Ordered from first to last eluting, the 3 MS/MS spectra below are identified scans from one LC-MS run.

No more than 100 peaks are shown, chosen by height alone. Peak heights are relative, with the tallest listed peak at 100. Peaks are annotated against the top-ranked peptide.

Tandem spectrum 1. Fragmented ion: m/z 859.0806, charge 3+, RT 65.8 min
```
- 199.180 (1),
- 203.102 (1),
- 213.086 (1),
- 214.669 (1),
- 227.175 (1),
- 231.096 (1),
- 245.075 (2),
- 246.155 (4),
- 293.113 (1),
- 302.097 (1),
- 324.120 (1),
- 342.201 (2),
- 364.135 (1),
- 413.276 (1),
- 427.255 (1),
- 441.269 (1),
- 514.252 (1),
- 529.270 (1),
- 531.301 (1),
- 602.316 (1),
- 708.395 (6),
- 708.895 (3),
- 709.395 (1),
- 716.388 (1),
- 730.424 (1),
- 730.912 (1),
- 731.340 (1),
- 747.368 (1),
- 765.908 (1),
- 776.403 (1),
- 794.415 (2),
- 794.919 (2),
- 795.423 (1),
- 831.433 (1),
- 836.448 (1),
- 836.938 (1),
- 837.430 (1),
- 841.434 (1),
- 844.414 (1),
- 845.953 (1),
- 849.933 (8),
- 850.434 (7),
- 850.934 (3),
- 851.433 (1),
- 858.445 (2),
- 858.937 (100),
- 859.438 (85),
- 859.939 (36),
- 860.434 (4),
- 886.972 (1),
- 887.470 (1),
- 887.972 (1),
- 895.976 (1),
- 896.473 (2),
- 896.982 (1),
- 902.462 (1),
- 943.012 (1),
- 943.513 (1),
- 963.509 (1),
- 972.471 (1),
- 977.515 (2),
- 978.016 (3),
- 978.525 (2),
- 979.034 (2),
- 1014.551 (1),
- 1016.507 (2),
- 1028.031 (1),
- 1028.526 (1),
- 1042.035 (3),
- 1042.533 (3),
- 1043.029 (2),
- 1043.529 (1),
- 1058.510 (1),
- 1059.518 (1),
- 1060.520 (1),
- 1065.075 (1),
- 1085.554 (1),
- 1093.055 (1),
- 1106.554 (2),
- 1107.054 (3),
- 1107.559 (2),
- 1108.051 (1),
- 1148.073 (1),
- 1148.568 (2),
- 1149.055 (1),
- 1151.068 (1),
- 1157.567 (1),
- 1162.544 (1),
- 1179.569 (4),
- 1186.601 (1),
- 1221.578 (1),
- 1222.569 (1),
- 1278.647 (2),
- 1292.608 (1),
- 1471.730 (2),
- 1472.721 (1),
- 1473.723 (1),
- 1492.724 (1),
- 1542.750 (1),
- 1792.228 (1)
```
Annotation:
  364.14 y3 +TED
  730.42 b12 2+
  794.92 b13 2+ +E
  895.98 b15 2+ +TT
  977.52 b16 2+ +Y
  1042.04 b17 2+ +E
  1106.55 b18 2+ +E
  1221.58 b20 2+ +TE
  245.08 y2-H2O
  836.45 b14-H2O 2+
  836.94 b14-NH3 2+
  886.97 b15-H2O 2+
  1148.07 b19-H2O 2+
  795.42 b13 2+ iso1
  887.47 b15-H2O 2+ iso1
  887.97 b15-H2O 2+ iso2
  896.47 b15 2+ iso1
  896.98 b15 2+ iso2
  978.02 b16 2+ iso1
  978.53 b16 2+ iso2
  979.03 b16 2+ iso3
  1042.53 b17 2+ iso1
  1043.03 b17 2+ iso2
  1043.53 b17 2+ iso3
  1107.05 b18 2+ iso1
  1107.56 b18 2+ iso2
  1108.05 b18 2+ iso3
  1148.57 b19-H2O 2+ iso1
First choice: HRLVPLLDRPFDETTYEETED
Confidence in the match: strong
Molecular formula: C113H171N29O40
Monoisotopic mass: 2574.2238 Da
Precursor mass error: -1.5 ppm
Backbone bonds with an ion: 7 of 20
Observed mass: 2574.220 Da
Likely also present: EGDVLTLLESEREAR/2 at m/z 858.94, with y2 246.16, b3 302.10, b5 514.25, y4 531.30, y6 747.37, b13 1471.73

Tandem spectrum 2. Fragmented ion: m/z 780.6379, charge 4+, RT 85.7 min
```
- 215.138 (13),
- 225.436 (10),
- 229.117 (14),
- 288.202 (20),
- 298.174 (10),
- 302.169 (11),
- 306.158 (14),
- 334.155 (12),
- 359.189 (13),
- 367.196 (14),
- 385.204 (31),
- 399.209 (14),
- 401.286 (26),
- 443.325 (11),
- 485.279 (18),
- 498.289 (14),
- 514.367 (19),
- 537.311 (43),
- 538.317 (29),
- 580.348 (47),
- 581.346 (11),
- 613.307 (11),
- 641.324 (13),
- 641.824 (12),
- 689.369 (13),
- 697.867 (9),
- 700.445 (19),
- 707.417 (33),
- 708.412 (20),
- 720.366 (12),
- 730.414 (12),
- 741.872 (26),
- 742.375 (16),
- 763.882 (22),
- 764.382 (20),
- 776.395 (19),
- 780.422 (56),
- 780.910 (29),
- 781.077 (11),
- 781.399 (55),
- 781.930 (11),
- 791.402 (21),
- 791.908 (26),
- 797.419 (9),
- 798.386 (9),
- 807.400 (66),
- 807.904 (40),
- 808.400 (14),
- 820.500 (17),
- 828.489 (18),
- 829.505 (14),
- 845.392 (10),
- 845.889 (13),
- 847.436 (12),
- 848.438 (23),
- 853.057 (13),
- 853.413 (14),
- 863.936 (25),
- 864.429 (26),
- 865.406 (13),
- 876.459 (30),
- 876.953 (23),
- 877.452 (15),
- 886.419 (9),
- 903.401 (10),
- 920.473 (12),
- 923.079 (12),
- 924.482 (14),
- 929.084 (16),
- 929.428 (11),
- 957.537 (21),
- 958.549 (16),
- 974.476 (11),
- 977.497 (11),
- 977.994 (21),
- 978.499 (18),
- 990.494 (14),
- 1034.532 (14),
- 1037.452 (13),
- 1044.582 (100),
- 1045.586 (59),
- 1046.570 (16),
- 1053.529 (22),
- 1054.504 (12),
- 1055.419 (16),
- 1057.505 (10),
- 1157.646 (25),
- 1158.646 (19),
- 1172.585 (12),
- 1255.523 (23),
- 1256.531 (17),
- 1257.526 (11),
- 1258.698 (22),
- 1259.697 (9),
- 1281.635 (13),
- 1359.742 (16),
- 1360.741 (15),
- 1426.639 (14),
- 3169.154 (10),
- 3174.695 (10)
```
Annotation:
  580.35 y6
  741.87 y13 2+
  791.40 y14 2+ +V
  876.46 y16 2+ +GL
  990.49 y18 2+ +DL
  1255.52 b10
  924.48 y17-NH3 2+
  776.40 precursor-NH3 4+
  581.35 y6 iso1
  742.38 y13 2+ iso1
  791.91 y14 2+ iso1
  876.95 y16 2+ iso1
  877.45 y16 2+ iso2
  1256.53 b10 iso1
  1257.53 b10 iso2
First choice: SLFNRMDFEDLGLVVDWDHHLPPPAAK
Confidence in the match: strong
Molecular formula: C143H211N37O40S
Monoisotopic mass: 3118.5335 Da
Precursor mass error: -3.5 ppm
Backbone bonds with an ion: 6 of 26
Observed mass: 3118.522 Da

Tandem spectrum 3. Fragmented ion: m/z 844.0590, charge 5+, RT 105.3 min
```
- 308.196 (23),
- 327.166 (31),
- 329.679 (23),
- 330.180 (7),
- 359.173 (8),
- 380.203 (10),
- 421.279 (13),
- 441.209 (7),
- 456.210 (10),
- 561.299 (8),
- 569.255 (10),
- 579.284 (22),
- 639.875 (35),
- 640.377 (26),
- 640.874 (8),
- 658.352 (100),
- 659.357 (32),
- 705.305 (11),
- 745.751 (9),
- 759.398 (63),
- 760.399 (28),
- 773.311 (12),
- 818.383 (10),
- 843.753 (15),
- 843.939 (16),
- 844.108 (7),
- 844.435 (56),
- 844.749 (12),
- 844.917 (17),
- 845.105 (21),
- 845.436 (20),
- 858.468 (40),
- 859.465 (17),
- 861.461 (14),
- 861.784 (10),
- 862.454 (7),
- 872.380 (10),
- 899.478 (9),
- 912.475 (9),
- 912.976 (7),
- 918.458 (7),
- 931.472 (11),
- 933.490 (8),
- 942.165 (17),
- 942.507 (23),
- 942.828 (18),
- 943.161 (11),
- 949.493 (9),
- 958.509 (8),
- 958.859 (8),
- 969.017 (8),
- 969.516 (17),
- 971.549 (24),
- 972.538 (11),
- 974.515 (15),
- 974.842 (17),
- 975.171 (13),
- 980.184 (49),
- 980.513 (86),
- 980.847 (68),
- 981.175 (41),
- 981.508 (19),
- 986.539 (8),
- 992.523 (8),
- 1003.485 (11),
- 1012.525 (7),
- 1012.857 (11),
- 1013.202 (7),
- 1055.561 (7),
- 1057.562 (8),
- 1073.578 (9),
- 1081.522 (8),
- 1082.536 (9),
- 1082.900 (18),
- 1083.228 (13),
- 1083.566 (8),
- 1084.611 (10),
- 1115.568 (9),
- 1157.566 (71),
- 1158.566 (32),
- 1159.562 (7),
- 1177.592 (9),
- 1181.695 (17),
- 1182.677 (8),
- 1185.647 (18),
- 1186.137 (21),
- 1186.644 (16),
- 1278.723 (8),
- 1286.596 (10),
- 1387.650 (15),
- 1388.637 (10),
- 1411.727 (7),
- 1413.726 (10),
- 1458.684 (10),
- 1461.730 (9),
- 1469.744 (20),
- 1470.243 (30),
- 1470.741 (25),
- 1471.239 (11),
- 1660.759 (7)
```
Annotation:
  561.30 y5
  658.35 y6 +P
  329.68 y6 2+
  759.40 y7 +T
  380.20 y7 2+
  858.47 y8 +V
  971.55 y9 +L
  1181.70 y11 +PL
  1278.72 y12 +P
  639.88 y12 2+
  359.17 b3 +NMI
  912.48 b16 2+
  969.02 b17 2+ +I
  1185.65 b21 2+
  861.46 b23 3+ +PD
  942.17 b25 3+ +LE
  1469.74 b26 2+ +N
  980.18 b26 3+
  1012.53 b27 3+ +P
  308.20 int(PPL)
  421.28 int(PPLL)
  441.21 int(PSQQ)
  569.26 int(PDLEN)
  330.18 y6 2+ iso1
  640.38 y12 2+ iso1
  640.87 y12 2+ iso2
  659.36 y6 iso1
  760.40 y7 iso1
  859.47 y8 iso1
  912.98 b16 2+ iso1
  942.51 b25 3+ iso1
  969.52 b17 2+ iso1
  980.51 b26 3+ iso1
  980.85 b26 3+ iso2
  981.18 b26 3+ iso3
  1012.86 b27 3+ iso1
  1470.24 b26 2+ iso1
  1470.74 b26 2+ iso2
  1471.24 b26 2+ iso3
First choice: NMINIISRLQEVFGHAIKAAYPDLENPPLLVTPSQQAK
Confidence in the match: strong
Molecular formula: C190H307N51O55S
Monoisotopic mass: 4215.2514 Da
Precursor mass error: +1.7 ppm
Backbone bonds with an ion: 13 of 37
Observed mass: 4215.259 Da

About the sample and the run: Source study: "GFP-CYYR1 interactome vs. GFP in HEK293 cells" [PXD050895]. The sample was prepared from Homo sapiens. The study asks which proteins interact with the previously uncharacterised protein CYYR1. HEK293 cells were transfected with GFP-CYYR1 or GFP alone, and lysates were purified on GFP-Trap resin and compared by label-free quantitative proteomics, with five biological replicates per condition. Conditions of this sample: strain: HEK293; material: cell lysate; extract: GFP-Trap affinity pull-down. Digested with trypsin. The spectra come from Q Exactive HF-X, and fragmentation was by HCD.